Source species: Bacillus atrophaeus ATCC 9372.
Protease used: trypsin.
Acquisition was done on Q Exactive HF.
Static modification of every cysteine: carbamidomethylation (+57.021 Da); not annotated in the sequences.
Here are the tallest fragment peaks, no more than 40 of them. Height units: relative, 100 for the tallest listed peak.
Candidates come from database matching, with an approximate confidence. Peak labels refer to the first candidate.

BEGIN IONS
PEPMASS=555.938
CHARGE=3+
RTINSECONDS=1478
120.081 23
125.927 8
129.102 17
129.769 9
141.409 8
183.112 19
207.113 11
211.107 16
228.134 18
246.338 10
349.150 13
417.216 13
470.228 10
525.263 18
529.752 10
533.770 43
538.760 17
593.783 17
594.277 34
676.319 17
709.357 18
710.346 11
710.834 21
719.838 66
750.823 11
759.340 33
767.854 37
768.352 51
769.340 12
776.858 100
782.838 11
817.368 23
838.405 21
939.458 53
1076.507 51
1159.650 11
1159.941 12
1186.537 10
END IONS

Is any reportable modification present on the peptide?
Modifications to report: none.

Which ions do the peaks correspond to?
120.081 immonium F | 129.102 y1-18 | 211.107 b2-17 | 228.134 b2 | 349.150 NSF internal | 470.228 y7(2+) | 529.752 y8-18(2+) | 538.760 y8(2+) | 593.783 y9-18(2+) | 594.277 y9-17(2+) | 676.319 y10(2+) | 709.357 y5 | 710.834 y11-18(2+) | 719.838 y11(2+) | 767.854 y12-18(2+) | 768.352 y12-17(2+) | 776.858 y12(2+) | 838.405 y6 | 939.458 y7 | 1076.507 y8

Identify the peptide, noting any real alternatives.
INSFQHTEYNREK
Assignment confidence: confident

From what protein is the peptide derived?
Beta-ketoacyl synthase (BATR1942_00930, A0ABM9SYB9), residues 210 to 222.

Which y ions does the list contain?
y5, y6, y7, y8, y10, y11 and y12.

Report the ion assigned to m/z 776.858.
The ion observed at m/z 776.858 is y12(2+). It represents the last 12 residues (NSFQHTEYNREK), charge 2+.

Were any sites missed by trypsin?
Yes; the enzyme missed 1, after R11.